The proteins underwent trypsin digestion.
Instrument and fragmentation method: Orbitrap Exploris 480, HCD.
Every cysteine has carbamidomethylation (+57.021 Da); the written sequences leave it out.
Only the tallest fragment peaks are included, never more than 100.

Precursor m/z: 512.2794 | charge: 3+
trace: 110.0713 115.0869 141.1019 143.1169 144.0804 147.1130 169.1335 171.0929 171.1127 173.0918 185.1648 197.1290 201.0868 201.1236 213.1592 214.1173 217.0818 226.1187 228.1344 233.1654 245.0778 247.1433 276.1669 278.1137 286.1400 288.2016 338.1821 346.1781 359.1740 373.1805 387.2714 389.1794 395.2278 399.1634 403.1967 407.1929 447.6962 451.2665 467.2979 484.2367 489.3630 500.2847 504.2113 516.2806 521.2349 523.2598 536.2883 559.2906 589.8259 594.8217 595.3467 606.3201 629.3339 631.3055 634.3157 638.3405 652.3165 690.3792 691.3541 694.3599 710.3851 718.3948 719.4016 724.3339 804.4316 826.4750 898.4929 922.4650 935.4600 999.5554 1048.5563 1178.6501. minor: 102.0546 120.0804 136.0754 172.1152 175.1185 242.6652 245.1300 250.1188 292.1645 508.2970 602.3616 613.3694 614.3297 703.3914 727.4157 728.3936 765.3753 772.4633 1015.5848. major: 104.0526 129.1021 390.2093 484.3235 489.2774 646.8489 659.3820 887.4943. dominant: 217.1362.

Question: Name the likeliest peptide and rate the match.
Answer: YKPFTGLDEPVIR
Confidence: confident

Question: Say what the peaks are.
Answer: 484.32 y4; 242.67 y4++; 136.08 imm. Y; 728.39 y6; 175.12 y1; 102.05 imm. E; 613.37 y5; 120.08 imm. F; 292.16 b2; 631.31 PFTGLD internal; 387.27 y3; 288.20 y2; 595.35 y5-H2O; 346.18 PFT internal; 694.36 b6; 898.49 y8; 999.56 y9; 403.20 PFTG internal; 922.47 b8; 286.14 GLD internal; 467.30 y4-NH3; 500.28 y9++; 710.39 y6-H2O; 536.29 b4; 516.28 PFTGL internal
Probable co-eluting peptide: MINYKDLGLVNTR/3 at m/z 512.94, with 245.13 b2; 276.17 y2; 359.17 b3; 390.21 y3; 489.28 y4; 602.36 y5; 659.38 y6; 772.46 y7; 887.49 y8; 935.46 b8; 1015.58 y9; 1178.65 y10